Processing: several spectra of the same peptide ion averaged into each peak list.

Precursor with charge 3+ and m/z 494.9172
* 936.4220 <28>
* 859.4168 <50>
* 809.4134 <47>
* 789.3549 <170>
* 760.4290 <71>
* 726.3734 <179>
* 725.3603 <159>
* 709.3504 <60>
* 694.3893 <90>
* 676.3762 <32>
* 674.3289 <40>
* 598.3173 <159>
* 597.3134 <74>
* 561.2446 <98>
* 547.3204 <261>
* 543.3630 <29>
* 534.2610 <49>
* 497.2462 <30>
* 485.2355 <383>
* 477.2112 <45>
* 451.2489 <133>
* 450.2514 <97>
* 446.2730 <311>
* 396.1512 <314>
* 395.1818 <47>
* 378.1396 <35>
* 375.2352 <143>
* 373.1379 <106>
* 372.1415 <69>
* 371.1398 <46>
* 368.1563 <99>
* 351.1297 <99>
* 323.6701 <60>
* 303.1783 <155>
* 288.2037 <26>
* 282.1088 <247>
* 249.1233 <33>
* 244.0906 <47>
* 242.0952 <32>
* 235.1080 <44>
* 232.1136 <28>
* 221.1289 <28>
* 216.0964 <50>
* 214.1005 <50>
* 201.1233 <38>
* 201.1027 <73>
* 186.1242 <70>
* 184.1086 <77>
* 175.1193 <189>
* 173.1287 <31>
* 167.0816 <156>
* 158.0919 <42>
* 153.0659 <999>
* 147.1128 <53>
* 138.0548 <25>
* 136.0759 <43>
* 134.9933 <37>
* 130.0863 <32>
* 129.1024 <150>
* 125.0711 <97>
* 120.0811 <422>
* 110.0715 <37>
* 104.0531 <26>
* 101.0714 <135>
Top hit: AM[Oxidation]RGELDFTASLR (prob. 99%)
Modifications: oxidation on M2
Elemental formula: C62H103N19O21S
Calculated monoisotopic mass: 1481.7297 Da
Bonds covered: 8 of 12
Protein: Phosphoserine phosphatase (serB, P0AGB0)
Protein positions: 147-159
Explained peaks:
120.0811: imm F
446.2730: y4
547.3204: y5
175.1193: y1
789.3549: b7
725.3603: b7-CH4SO
375.2352: y3
561.2446: b5
694.3893: y6
809.4134: y7
395.1818: b7++
158.0919: y1-NH3
674.3289: b6
676.3762: y6-H2O
497.2462: b5-CH4SO
936.4220: b8
288.2037: y2
104.0531: imm M

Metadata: Organism: Escherichia coli. Fragmentation method: HCD.